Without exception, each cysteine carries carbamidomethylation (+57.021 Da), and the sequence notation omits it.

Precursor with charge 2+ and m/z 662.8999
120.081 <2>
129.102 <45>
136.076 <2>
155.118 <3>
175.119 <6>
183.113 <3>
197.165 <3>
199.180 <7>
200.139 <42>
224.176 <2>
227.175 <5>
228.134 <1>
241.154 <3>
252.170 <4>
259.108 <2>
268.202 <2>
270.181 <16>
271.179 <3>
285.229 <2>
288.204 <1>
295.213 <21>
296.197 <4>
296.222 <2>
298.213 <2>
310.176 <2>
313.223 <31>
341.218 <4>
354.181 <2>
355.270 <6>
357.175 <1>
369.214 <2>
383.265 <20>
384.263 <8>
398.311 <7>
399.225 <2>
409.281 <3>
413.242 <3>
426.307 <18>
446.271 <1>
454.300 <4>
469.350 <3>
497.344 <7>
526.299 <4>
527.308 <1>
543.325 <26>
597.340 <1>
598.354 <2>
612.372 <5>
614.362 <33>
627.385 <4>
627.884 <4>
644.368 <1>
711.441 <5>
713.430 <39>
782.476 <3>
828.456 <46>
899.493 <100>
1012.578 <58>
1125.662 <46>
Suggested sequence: AKLIADVAPSAIR, 0.99
Elemental formula: C59H105N17O17
Calculated mass: 1323.7874 Da
Mass error: -1.7 ppm
Intensity explained: 81%
Backbone bonds with an ion: 11 of 12
From protein: Flap endonuclease 1 (FEN1, P39748)
Location: 7-19
Taxon: Homo sapiens
Precursor neutral mass: 1323.785 Da
Matched peaks: y1 (175.119) | b2-NH3 (183.113) | LI-CO internal (199.180) | b2 (200.139) | LI internal (227.175) | y2-NH3 (271.179) | a3 (285.229) | y2 (288.204) | b3-H2O (295.213) | b3-NH3 (296.197) | LIA internal (298.213) | b3 (313.223) | KLI internal (355.270) | ADVA internal (357.175) | PSAI internal (369.214) | a4 (398.311) | IADV internal (399.225) | b4-NH3 (409.281) | LIAD internal (413.242) | b4 (426.307) | y4 (446.271) | a5 (469.350) | b5 (497.344) | y5-NH3 (526.299) | y5 (543.325) | y6-NH3 (597.340) | b6 (612.372) | y6 (614.362) | y12++ (627.385) | y12++ M+1 (627.884) | b7 (711.441) | y7 (713.430) | b8 (782.476) | y8 (828.456) | y9 (899.493) | y10 (1012.578) | y11 (1125.662)

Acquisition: The sample is from Homo sapiens. Fragmentation used: HCD.